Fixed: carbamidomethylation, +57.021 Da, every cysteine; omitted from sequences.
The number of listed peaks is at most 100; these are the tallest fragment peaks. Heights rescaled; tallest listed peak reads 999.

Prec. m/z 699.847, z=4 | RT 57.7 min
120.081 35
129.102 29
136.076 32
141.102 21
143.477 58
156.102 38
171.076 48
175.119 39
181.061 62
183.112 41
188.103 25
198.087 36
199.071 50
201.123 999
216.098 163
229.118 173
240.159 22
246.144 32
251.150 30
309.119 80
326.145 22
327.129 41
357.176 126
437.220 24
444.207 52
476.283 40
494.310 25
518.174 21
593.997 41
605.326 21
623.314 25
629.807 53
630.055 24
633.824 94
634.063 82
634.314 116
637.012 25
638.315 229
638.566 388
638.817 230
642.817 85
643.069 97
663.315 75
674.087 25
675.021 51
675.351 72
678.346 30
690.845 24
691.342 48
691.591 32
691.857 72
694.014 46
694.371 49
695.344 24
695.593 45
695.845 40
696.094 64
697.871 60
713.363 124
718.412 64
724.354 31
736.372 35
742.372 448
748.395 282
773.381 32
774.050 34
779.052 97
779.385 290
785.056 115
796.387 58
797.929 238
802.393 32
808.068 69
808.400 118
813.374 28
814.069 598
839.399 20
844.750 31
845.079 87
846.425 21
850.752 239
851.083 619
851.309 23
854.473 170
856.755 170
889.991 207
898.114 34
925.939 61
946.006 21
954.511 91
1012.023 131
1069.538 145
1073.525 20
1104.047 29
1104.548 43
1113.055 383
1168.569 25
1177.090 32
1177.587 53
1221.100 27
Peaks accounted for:
- y1, 175.119
- y4, 476.283
- y5, 605.326
- y6, 718.412
- y10++, 633.824
- y11++, 697.871
- y12++, 748.395
- y13++, 797.929
- y14++, 854.473
- y15++, 889.991
- y16++, 954.511
- y17++, 1012.023
- y17+++, 675.021
- y18++, 1069.538
- y18+++, 713.363
- y19++, 1113.055
- y19+++, 742.372
- y20++, 1177.090
- y20+++, 785.056
- y21+++, 814.069
- y22+++, 856.755
- y22++++, 642.817
- b2, 229.118
- b3, 357.176
- b4, 444.207
- y16-NH3++, 946.006
- y19-H2O++, 1104.047
- y19-NH3++, 1104.548
- y20-NH3++, 1168.569
- a2, 201.123
- prec-H2O++++, 695.344
- prec-NH3++++, 695.593
- int QS-CO, 188.103
- int QS-H2O, 198.087
- int QS, 216.098
- Imm-Y, 136.076
- y22++++ 13C, 643.069
- y17+++ 13C, 675.351
- prec-NH3++++ 13C, 695.845
- prec-NH3++++ 13C2, 696.094
- y20++ 13C, 1177.587
Likeliest peptide: DIQSQSDDEALVTKYRNDLESLTR, secure
Formula: C116H190N34O46
Calculated mass: 2795.3573 Da
Matched intensity: 57%
Backbone bonds with an ion: 17 of 23
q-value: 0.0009
Source protein: Mitotic chromosome and X-chromosome-associated protein mix-1 (mix-1, Q09591)
Position in protein: 361-384
Protein's organism: Caenorhabditis elegans

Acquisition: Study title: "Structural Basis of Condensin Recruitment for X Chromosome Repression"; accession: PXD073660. Organism: Caenorhabditis elegans. Experimental condition: treatment: BS3 cross-linking; dose: 0.5 mM BS3; extract: in-gel trypsin digest of cross-linked bands. Proteolysis: trypsin. Spectra from Orbitrap Ascend.